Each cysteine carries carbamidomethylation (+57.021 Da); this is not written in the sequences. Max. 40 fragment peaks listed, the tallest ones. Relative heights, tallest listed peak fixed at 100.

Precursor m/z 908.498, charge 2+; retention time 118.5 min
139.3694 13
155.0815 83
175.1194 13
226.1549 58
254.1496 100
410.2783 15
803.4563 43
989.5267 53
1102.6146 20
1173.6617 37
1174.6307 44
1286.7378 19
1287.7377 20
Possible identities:
1. EFPGVIALADVSLTVER (90%)
Monoisotopic mass: 1814.9778 Da | Share of listed intensity explained: 59% | Bond coverage: 6 of 16 | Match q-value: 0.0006 | Precursor neutral mass: 1814.981 Da | Order not shown by the fragments: E1-V5, A9-D10, V11-E16
Labelled peaks:
y1: 175.1194
y7: 803.4563
y9: 989.5267
y10: 1102.6146
y11: 1173.6617
y12: 1286.7378
int(PGV): 254.1496
y12 isotope: 1287.7377

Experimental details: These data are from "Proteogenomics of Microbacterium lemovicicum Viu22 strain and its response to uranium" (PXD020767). Taxon: Microbacterium sp. LEw-1055. Sample details: strain: Viu22. Enzyme: trypsin. Instrument of acquisition: Q Exactive HF.